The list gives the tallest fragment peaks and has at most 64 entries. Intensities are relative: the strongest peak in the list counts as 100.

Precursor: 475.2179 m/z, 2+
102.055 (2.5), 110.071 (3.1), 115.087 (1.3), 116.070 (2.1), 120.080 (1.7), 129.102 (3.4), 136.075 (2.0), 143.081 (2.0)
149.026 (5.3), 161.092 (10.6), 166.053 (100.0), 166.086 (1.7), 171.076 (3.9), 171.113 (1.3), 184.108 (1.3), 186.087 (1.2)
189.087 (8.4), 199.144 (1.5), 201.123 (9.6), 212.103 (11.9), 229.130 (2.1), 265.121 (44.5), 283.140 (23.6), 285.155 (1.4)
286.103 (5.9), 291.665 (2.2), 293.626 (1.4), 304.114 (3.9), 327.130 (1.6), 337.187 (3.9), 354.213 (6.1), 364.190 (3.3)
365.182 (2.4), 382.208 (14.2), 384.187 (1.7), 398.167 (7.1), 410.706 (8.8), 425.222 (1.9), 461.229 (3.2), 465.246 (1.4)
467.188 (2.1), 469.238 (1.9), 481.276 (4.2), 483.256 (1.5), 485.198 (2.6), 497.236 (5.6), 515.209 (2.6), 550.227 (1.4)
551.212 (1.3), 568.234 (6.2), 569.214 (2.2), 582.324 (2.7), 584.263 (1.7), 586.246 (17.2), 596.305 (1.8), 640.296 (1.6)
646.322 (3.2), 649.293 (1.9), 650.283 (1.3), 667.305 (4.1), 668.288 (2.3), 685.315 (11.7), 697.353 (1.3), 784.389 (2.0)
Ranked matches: {"TSDPNAVVM(ox)": "99%"}
Modified residues: oxidation on M9; Molecular formula: C38H64N10O16S; Calculated monoisotopic mass: 948.4222 Da; Precursor mass error: -1.1 ppm; Organism: Homo sapiens
Fragment matches:
166.05 y1
265.12 y2
364.19 y3
646.32 y6
189.09 b2
304.11 b3
515.21 b5
586.25 b6
685.32 b7
784.39 b8
102.06 y1-64
201.12 y2-64
582.32 y6-64
697.35 y7-64
171.08 b2-18
286.10 b3-18
568.23 b6-18
667.31 b7-18
668.29 b7-17
161.09 a2
171.11 internal AV
184.11 internal PN-28
186.09 internal NA
199.14 internal VV
212.10 internal PN
283.14 internal PNA
285.16 internal NAV
327.13 internal DPN
382.21 internal PNAV
398.17 internal DPNA
481.28 internal PNAVV

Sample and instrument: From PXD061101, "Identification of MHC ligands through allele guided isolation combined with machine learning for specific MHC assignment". Organism of origin: Homo sapiens. No protease step here; the peptides were measured undigested. Tandem mass spectra were obtained on Q Exactive by means of HCD fragmentation.